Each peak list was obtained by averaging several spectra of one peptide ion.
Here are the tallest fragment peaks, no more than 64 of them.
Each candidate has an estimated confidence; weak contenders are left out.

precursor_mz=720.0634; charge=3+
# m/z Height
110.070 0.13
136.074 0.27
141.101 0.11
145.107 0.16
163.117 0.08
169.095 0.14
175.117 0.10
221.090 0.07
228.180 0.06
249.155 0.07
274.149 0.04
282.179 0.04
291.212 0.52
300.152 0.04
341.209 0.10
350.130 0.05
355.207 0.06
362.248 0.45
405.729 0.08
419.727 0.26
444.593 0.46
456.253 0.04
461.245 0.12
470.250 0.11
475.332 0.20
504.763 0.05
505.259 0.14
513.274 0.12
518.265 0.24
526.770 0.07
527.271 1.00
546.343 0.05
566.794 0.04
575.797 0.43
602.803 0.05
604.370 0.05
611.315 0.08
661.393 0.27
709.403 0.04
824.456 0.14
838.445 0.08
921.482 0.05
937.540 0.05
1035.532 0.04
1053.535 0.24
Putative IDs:
#1 (+144.10)-EK(+144.10)YETNPALYGELAK(+144.10) | almost certain, 99%
Chemical formula: C90[13C]9H156N21[15N]3O29
Calculated monoisotopic mass: 2157.1683 Da
Intensity explained: 79%
Stretches of unproven order: none
Labelled peaks:
ion	m/z
y1	291.21
y2	362.25
y3	475.33
y4	604.37
y5	661.39
y6	824.46
y7	937.54
b1	274.15
b2	546.34
b3	709.40
b3 2+	355.21
b4	838.45
b4 2+	419.73
b5 2+	470.25
b6	1053.54
b6 2+	527.27
b7 2+	575.80
b8 2+	611.32
b5-H2O	921.48
b5-H2O 2+	461.25
b6-H2O	1035.53
b6-H2O 2+	518.27
b7-H2O 2+	566.79
b8-NH3 2+	602.80
int(PA-CO)	141.10
int(PA)	169.10
int(YG)	221.09
int(PAL)	282.18
int(GEL)	300.15
int(YGE)	350.13
Y immonium	136.07
whole tag	145.11

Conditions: The sample material stems from Arabidopsis thaliana. Fragmentation: HCD.